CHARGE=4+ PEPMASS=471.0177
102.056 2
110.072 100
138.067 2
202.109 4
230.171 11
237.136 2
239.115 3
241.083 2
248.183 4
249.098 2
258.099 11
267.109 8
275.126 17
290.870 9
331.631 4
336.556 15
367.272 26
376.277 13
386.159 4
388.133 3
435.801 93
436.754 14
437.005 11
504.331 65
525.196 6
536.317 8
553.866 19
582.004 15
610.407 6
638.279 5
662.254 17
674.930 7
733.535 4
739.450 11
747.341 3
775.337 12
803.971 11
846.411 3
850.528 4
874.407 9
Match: HHEEEIVHHK[TMT6plex]K[TMT6plex]
Est. probability: 99%
Lower-ranked matches: none found
Mods: a TMT 6/10/11-plex tag on K10 and a TMT 6/10/11-plex tag on K11
Calculated mass: 1880.0423 Da
Source protein: ATPase inhibitor, mitochondrial (ATP5IF1, Q9UII2)
Location: 73-83
Residues the ladder does not order: none
Ions assigned: 102.06 = imm(E), 110.07 = imm(H), 138.07 = b2(2+), 230.17 = tag ion, 237.14 = internal VH, 267.11 = b4(2+), 275.13 = b2, 290.87 = y3(3+), 331.63 = b5(2+), 336.56 = y4(3+), 367.27 = y2(2+), 376.28 = y1, 386.16 = b3-H2O, 388.13 = internal EEE, 435.80 = y3(2+), 436.75 = y10(4+), 437.01 = y10(4+) iso1, 504.33 = y4(2+), 525.20 = internal HEEE, 536.32 = y9(3+), 553.87 = y5(2+), 582.00 = y10(3+), 610.41 = y6(2+), 662.25 = b5, 674.93 = y7(2+), 733.54 = y2, 739.45 = y8(2+), 747.34 = a6, 775.34 = b6, 803.97 = y9(2+), 846.41 = a7, 874.41 = b7

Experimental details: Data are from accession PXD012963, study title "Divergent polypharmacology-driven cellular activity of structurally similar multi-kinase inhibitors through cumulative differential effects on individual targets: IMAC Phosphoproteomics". organism=Homo sapiens. Conditions of this sample: strain: NCI-H1155; material: cells; health: lung cancer cell line; dose: 1 µM; time: 3 h; extract: IMAC phosphopeptide enrichment; tmt channels: DMSO vehicle, foretinib, cabozantinib (duplicates each). Peptides were generated by digestion with trypsin. Tandem mass spectra were obtained on Q Exactive.